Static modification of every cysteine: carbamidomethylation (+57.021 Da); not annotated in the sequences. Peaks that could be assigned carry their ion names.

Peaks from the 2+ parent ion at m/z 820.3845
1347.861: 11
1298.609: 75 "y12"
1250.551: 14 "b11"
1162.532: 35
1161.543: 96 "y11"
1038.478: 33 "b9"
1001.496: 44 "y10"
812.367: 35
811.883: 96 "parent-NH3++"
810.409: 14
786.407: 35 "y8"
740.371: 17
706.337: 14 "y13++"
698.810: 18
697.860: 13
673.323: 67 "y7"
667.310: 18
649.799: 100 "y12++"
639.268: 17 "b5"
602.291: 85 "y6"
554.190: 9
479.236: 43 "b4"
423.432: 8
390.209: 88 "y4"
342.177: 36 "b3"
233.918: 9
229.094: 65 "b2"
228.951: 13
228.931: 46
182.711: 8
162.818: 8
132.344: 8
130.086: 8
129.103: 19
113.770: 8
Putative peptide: NNIHCNTIAPN(+0.98)AGSR
Confidence in the match: confident
Elemental formula: C65H106N24O24S | Monoisotopic mass: 1638.7533 Da | Precursor error: +0.7 ppm | Cleavages seen: 8 of 14 | Protein: Peroxisomal multifunctional enzyme type 2 (Hsd17b4, P51660) | Location: 185-199 | Taxon: Mus musculus | Neutral mass: 1638.754 Da | Residues whose order the peaks leave open: N6-T7, P10-N11, A12-R15

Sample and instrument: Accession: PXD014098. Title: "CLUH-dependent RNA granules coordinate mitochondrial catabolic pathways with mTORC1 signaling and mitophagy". Derived from Mus musculus. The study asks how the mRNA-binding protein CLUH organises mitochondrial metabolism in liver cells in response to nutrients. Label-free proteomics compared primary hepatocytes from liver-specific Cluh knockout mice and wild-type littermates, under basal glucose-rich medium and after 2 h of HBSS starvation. Recorded for this sample: material: primary hepatocytes; genotype: liver-specific Cluh knockout. Protease used: trypsin. Run on Q Exactive, fragmented with HCD.